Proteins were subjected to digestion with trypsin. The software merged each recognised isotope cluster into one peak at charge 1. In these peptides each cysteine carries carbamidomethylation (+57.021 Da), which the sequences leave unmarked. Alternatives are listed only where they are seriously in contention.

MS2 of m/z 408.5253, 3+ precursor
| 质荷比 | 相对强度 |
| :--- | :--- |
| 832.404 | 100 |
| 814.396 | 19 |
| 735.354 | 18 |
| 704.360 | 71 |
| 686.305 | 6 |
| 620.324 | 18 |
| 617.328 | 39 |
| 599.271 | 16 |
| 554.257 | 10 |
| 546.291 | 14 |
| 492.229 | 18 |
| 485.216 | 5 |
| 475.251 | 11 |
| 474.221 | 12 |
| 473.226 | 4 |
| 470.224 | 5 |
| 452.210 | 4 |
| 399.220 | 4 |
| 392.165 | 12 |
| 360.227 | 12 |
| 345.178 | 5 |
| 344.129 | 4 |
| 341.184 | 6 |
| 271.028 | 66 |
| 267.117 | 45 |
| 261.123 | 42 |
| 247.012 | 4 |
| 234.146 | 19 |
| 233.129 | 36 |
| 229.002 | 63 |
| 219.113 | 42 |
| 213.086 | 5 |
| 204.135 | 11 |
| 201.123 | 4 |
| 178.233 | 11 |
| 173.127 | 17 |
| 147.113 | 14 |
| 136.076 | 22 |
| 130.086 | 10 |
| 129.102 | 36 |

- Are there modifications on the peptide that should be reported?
  None to report.

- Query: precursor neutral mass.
  Taking the proton mass 1.00728 off the m/z and then multiplying by 3 gives 1222.554 Da.

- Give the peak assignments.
  y7 832.404, b2 261.123, y1-H2O 129.102, a2 233.129, Y immonium 136.076, y7-H2O 814.396, y2 234.146, y5 620.324, y6 735.354, y4 492.229, int(PDKEE) 599.271, y1 147.113, b3 392.165, y4-H2O 474.221, y1-NH3 130.086, int(PDK) 341.184, int(PD) 213.086, int(PDKE) 470.224, y3-H2O 345.178, y8-H2O^2 473.226, int(MPD) 344.129

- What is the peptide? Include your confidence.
  PYMPDKEESK (0.99)